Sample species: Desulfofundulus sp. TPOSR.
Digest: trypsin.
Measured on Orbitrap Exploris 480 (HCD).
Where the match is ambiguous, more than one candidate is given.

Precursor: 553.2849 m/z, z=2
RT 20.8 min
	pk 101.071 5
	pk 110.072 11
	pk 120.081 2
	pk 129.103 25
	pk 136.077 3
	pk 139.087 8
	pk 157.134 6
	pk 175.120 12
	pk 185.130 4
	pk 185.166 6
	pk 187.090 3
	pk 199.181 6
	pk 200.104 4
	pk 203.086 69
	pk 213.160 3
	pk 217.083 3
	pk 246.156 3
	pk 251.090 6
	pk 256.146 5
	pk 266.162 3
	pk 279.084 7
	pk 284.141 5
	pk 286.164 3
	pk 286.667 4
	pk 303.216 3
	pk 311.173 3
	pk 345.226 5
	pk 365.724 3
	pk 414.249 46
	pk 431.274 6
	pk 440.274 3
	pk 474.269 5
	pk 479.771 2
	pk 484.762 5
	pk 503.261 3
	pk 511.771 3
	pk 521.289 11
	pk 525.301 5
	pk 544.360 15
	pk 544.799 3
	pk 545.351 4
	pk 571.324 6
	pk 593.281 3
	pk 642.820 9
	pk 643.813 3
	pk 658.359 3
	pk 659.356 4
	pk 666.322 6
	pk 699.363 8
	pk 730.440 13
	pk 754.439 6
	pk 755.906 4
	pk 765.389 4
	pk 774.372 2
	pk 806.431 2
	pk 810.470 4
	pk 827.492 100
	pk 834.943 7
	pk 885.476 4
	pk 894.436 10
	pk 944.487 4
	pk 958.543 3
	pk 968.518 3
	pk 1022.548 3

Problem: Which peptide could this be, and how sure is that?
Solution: M[Oxidation]MPWLQKR (confidence 0.90)

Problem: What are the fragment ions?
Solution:
* 175.120 = y1
* 303.216 = y2
* 431.274 = y3
* 544.360 = y4
* 730.440 = y5
* 365.724 = y5(2+)
* 827.492 = y6
* 414.249 = y6(2+)
* 958.543 = y7
* 479.771 = y7(2+)
* 279.084 = b2
* 810.470 = y6-NH3
* 251.090 = a2
* 521.289 = precursor-CH4SO(2+)
* 256.146 = int PW-CO
* 284.141 = int PW
* 101.071 = imm(Q)
Probable second peptide in the scan: ILHKTDVGGVKIGLDSPEAVR (4+, m/z 551.82): y3 345.226, y4 474.269, y5 571.324, y6 658.359